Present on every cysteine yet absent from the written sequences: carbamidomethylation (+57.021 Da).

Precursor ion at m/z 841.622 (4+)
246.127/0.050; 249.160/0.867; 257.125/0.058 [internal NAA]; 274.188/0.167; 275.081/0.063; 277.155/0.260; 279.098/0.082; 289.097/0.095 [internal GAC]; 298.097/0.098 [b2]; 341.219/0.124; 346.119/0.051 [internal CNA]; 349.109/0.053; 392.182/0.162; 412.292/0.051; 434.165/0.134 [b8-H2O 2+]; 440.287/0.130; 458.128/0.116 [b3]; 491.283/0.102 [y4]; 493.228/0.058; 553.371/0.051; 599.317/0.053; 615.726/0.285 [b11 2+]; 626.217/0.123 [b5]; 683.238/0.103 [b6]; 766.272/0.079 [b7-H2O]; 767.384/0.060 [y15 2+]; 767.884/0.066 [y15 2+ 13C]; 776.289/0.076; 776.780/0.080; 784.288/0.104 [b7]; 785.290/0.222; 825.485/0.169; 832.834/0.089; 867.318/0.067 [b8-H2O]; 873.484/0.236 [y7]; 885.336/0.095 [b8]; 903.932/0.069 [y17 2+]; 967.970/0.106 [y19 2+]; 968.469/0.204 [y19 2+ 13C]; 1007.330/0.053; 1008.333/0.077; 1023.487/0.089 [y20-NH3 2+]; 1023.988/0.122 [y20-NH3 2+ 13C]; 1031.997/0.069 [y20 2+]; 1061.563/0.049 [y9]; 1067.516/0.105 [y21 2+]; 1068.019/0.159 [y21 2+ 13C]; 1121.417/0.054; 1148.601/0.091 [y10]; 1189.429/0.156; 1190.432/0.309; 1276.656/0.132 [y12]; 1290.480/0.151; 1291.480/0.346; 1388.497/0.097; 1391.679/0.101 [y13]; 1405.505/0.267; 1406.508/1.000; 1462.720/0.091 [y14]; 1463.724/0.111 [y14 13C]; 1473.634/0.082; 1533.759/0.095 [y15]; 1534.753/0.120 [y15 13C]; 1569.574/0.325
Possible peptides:
1. HCCPAGTTCNAAQGACIAADGASSTPWVDKTK: 0.99
Mods: only the fixed ones; Molecular formula: C136H215N43O49S4; Share of listed intensity explained: 38%; Cleavages seen: 18 of 31; Protein match: Granulins domain-containing protein (CHLRE_05g247851v5, A8I5R9); Location: 406-437; Neutral mass: 3362.459 Da; Residues the ladder does not order: H1-C2, P4-A5, C9-A11, G14-A15, C16-I17, G21-A22, S24-T25, P26-V28, D29-K32

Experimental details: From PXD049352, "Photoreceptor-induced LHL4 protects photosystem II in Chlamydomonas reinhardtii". Organism of origin: Chlamydomonas reinhardtii. The digest was prepared with trypsin. The data come from Orbitrap Exploris 480.